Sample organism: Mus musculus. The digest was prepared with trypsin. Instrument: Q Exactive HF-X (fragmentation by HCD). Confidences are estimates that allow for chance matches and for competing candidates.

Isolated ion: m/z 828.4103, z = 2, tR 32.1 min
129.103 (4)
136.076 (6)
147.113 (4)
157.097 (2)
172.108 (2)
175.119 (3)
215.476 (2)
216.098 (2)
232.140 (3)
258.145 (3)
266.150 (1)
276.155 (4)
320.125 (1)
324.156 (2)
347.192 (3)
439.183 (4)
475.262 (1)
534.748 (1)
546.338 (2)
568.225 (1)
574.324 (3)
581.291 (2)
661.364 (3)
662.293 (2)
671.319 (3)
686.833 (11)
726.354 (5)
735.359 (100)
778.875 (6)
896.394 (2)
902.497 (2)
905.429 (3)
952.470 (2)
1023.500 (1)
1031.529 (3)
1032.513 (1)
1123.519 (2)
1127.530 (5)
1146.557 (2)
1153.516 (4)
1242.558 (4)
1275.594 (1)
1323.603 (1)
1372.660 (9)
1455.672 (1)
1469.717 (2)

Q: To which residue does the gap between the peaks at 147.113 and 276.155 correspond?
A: Spacing 129.042 -> glutamate (E), residue mass 129.043.

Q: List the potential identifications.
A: VSPPEDEEAKNLAEK (confidence 0.99)

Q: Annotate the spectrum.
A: 129.103 y1-H2O | 147.113 y1 | 258.145 y2-H2O | 266.150 b3-H2O | 276.155 y2 | 324.156 internal PPE | 347.192 y3 | 439.183 internal PPED | 568.225 internal PPEDE | 574.324 y5 | 686.833 y12 2+ | 726.354 y13-H2O 2+ | 735.359 y13 2+ | 778.875 y14 2+ | 902.497 y8 | 1031.529 y9 | 1146.557 y10 | 1372.660 y12 | 1469.717 y13

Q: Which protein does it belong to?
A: SURP and G-patch domain-containing protein 1 (Sugp1, Q8CH02), residues 251 to 265.

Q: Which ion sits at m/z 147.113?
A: m/z 147.113, ion y1, the last residue (K), charge 1+.